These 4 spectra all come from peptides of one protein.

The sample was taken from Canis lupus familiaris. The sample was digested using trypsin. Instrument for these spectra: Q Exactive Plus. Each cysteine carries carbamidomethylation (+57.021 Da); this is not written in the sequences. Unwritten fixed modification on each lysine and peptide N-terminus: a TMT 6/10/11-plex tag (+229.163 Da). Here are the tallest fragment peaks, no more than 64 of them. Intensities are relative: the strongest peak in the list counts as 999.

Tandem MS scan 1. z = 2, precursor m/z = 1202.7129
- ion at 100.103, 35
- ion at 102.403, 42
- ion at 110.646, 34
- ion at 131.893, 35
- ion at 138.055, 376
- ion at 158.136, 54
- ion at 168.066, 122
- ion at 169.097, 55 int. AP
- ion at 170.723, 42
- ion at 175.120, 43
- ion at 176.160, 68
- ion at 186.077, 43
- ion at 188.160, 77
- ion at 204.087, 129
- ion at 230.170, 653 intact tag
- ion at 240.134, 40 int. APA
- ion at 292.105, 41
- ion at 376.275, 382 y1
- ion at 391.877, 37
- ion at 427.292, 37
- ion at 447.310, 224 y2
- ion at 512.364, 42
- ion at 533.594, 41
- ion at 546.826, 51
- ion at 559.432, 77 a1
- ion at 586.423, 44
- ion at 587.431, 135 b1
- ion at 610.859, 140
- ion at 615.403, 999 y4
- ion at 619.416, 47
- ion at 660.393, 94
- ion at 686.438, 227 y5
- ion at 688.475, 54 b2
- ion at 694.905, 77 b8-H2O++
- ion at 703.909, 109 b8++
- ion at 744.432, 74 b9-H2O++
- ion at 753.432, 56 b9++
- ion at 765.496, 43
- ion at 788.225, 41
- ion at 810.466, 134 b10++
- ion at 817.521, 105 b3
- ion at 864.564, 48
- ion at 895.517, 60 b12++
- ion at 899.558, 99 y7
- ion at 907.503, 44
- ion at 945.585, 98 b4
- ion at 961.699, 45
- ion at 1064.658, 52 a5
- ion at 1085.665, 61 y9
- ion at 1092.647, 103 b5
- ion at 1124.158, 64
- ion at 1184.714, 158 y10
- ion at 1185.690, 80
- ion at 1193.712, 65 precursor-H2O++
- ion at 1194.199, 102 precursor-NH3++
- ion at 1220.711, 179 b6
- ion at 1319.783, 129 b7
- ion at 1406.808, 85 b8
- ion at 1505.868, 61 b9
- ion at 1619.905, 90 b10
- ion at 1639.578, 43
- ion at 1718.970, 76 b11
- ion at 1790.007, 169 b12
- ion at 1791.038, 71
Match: KTEQFQVSVNVAPAAK
Confidence: 99%
Alternative assignments: none in contention

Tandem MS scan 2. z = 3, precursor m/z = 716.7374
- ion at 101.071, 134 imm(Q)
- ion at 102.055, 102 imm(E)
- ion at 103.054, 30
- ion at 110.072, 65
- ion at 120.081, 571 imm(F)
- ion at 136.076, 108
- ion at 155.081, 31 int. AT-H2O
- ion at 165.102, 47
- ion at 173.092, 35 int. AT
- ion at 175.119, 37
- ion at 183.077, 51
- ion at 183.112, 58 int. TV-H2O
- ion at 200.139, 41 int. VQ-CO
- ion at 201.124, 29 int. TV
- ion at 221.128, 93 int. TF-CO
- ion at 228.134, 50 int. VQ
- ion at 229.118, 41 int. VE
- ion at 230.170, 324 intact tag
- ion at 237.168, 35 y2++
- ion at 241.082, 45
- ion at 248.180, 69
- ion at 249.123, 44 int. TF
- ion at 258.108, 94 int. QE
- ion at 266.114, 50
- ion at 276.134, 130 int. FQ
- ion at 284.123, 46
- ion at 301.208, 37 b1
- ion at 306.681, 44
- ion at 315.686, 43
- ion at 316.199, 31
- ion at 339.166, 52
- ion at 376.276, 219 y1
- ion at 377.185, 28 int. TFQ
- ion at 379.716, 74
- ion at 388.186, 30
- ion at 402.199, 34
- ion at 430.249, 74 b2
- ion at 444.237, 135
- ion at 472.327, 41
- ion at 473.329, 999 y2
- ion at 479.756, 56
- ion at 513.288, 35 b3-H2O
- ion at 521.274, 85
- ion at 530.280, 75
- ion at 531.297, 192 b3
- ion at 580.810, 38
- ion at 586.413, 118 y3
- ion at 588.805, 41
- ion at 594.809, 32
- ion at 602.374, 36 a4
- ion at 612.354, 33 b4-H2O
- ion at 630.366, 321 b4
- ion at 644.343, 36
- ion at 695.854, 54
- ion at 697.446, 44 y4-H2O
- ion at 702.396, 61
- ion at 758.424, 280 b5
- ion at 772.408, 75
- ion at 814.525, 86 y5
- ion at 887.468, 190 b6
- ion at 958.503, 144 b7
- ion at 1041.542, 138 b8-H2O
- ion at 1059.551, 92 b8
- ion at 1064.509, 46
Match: AETVQEATFQVELPK
Confidence: 99%
Alternative assignments: none in contention

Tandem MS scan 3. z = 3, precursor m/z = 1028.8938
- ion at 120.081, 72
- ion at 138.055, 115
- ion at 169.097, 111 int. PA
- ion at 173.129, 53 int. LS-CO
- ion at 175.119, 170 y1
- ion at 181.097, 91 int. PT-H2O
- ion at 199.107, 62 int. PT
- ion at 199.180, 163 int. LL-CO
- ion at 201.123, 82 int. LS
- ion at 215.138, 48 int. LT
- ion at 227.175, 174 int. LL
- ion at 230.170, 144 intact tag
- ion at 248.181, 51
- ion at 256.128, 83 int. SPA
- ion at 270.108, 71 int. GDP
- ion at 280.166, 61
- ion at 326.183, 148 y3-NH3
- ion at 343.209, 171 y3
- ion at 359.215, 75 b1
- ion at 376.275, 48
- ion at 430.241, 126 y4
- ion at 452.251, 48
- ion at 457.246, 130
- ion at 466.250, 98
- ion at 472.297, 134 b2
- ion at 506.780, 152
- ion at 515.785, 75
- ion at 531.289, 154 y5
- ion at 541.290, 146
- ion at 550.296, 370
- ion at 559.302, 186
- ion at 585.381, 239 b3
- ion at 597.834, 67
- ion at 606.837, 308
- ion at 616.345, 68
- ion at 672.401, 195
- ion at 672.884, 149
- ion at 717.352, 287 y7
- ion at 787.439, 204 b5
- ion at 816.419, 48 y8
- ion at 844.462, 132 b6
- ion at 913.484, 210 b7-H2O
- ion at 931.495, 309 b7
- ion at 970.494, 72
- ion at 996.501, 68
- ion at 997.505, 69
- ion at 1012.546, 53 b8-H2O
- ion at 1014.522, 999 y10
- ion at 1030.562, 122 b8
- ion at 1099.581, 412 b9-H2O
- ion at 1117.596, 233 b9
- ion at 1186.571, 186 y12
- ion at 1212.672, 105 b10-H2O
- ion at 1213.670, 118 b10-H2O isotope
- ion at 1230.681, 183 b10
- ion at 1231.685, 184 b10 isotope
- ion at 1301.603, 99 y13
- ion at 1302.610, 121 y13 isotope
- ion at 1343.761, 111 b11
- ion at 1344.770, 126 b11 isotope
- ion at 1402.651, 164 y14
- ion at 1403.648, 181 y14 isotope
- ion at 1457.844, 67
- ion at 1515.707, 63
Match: ELLSDGSVSLIILLTDGDPTVGETSPAR
Confidence: 99%
Alternative assignments: none in contention

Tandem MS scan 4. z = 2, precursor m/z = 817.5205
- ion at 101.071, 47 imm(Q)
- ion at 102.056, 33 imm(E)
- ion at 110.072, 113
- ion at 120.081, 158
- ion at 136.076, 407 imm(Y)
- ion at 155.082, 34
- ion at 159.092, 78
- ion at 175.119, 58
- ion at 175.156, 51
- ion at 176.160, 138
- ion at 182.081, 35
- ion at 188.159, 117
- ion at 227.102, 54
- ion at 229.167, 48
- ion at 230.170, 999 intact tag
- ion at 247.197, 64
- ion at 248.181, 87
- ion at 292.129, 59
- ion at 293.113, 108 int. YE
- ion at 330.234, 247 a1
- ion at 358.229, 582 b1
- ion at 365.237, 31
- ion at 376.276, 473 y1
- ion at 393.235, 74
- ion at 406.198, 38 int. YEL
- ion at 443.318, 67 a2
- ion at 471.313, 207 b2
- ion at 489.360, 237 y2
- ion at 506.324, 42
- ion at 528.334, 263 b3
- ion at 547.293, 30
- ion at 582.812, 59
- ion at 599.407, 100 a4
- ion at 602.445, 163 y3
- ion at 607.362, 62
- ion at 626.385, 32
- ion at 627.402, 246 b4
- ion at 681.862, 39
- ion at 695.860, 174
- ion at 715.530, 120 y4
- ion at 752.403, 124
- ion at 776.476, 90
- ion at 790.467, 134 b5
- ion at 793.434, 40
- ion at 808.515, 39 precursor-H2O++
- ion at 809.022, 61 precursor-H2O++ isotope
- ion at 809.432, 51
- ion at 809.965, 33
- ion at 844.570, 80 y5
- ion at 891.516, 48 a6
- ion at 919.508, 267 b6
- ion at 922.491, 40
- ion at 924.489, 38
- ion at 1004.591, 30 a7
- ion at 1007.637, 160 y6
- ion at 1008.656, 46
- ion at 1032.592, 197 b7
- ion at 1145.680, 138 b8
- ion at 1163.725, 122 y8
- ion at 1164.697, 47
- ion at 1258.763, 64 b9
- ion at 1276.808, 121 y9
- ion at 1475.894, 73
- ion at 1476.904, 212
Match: QLGVYELLLK
Confidence: 99%
Alternative assignments: none in contention

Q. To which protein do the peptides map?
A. Inter-alpha-trypsin inhibitor heavy chain 4 (ITIH4, A0A8C0M760).

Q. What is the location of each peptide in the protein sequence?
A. AETVQEATFQVELPK (135-149), KTEQFQVSVNVAPAAK (198-213), QLGVYELLLK (227-236), ELLSDGSVSLIILLTDGDPTVGETSPAR (439-466).

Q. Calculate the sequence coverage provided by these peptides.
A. 7% (69 of 986 residues).